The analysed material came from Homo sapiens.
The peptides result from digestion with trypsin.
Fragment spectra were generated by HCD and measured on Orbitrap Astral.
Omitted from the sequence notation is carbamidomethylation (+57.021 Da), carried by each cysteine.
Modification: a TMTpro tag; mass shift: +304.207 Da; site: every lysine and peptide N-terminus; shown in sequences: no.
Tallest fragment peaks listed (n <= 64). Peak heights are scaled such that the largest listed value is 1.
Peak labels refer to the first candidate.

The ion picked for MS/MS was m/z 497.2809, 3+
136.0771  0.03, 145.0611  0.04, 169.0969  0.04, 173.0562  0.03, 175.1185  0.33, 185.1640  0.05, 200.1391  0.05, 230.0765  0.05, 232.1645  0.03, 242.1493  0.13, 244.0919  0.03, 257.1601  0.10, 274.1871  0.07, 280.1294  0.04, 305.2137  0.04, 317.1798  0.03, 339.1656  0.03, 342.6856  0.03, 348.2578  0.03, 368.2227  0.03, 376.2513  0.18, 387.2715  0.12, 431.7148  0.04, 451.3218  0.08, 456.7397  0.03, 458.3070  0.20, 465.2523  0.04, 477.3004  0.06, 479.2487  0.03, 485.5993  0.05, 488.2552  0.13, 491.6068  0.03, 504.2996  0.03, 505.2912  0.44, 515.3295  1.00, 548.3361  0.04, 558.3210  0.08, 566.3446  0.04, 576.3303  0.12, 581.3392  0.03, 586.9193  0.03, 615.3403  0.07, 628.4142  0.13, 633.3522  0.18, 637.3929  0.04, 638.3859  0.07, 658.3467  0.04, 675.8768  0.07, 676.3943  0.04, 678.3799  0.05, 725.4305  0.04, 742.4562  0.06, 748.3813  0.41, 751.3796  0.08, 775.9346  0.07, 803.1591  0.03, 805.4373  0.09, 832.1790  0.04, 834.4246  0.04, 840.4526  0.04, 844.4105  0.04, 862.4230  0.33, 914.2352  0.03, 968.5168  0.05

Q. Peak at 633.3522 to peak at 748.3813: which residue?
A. The spacing of 115.0291 matches aspartate (D), whose residue mass is 115.0269.

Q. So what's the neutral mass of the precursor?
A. 1488.821 Da, obtained as 3 × (m/z − 1.00728).

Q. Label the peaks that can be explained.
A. y1 +R (175.1185) | y2 +V (274.1871) | y3 +L (387.2715) | y4 +A (458.3070) | y5 +G (515.3295) | y6 +L (628.4142) | y7 +N (742.4562) | b1 +A (376.2513) | b2 +E (505.2912) | b3 +A (576.3303) | b4 +G (633.3522) | b5 +D (748.3813) | b6 +N (862.4230) | y2-17 (257.1601) | y7-17 (725.4305) | y8-17 (840.4526) | y10-17 (968.5168) | b3-18 (558.3210) | b4-18 (615.3403) | b6-18 (844.4105) | a1 (348.2578) | a2 (477.3004) | a3 (548.3361) | a6 (834.4246) | precursor-17^3 (491.6068) | internal GD-28 (145.0611) | internal GD (173.0562) | internal DN (230.0765) | internal LGA (242.1493) | internal AGD (244.0919) | cleaved tag (305.2137)

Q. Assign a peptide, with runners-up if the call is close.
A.
1) AEAGDNLGALVR (0.99)

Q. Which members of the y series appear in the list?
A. y1, y2, y3, y4, y5, y6 and y7.

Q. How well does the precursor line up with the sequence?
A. Compared with the calculated m/z (497.2813), the error amounts to -0.8 ppm.